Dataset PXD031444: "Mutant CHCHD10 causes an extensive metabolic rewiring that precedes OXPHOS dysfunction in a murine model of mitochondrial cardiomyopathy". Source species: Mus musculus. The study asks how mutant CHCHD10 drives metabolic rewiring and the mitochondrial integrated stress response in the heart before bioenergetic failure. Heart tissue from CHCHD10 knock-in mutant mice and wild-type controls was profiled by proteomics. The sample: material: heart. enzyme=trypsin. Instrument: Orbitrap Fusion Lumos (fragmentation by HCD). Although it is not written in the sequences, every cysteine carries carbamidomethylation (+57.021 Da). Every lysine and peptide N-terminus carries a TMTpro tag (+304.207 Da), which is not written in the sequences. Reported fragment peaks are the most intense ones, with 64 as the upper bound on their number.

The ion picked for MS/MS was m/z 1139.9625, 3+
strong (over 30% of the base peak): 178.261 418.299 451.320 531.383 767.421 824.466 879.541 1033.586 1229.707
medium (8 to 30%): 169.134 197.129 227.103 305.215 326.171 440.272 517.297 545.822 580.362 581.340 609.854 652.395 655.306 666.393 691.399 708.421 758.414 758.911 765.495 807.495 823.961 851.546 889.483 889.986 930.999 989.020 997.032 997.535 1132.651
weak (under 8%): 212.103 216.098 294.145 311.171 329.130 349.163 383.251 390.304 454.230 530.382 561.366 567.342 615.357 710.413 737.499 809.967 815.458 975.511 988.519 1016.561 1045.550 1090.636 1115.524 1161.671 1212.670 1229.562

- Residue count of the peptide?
  26 residues.

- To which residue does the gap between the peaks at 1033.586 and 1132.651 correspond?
  Here the gap is 99.065, a match for valine (V) with its residue mass of 99.068.

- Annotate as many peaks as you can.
  451.320 → y1 +K
580.362 → y2 +E
708.421 → y3 +Q
807.495 → y4 +V
1033.586 → y6 +PE
517.297 → y6 2+
1132.651 → y7 +V
1229.707 → y8 +P
615.357 → y8 2+
418.299 → b1 +L
531.383 → b2 +I
765.495 → b4 +PH
383.251 → b4 2+
879.541 → b5 +N
440.272 → b5 2+
1090.636 → b7 +PN
545.822 → b7 2+
1161.671 → b8 +A
581.340 → b8 2+
609.854 → b9 2+ +G
666.393 → b10 2+ +L
767.421 → b12 2+ +SD
823.961 → b13 2+ +L
889.483 → b14 2+ +M
997.032 → b16 2+ +TN
1045.550 → b17 2+ +P
691.399 → y3-NH3
1016.561 → y6-NH3
1212.670 → y8-NH3
758.414 → b12-H2O 2+
758.911 → b12-NH3 2+
815.458 → b13-NH3 2+
930.999 → b15-H2O 2+
988.519 → b16-NH3 2+
390.304 → a1
737.499 → a4
851.546 → a5
169.134 → int PV-CO
197.129 → int PV
212.103 → int NP
216.098 → int TN
227.103 → int PE
311.171 → int NPV
326.171 → int VPE
349.163 → int PHN
454.230 → int PEVQ
305.215 → intact tag
824.466 → b13 2+ isotope
889.986 → b14 2+ isotope
989.020 → b16-NH3 2+ isotope
997.535 → b16 2+ isotope

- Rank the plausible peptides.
  LIPHNPNAGLSDLMTNPVPVPEVQEK
Match confidence: secure
Could also be: none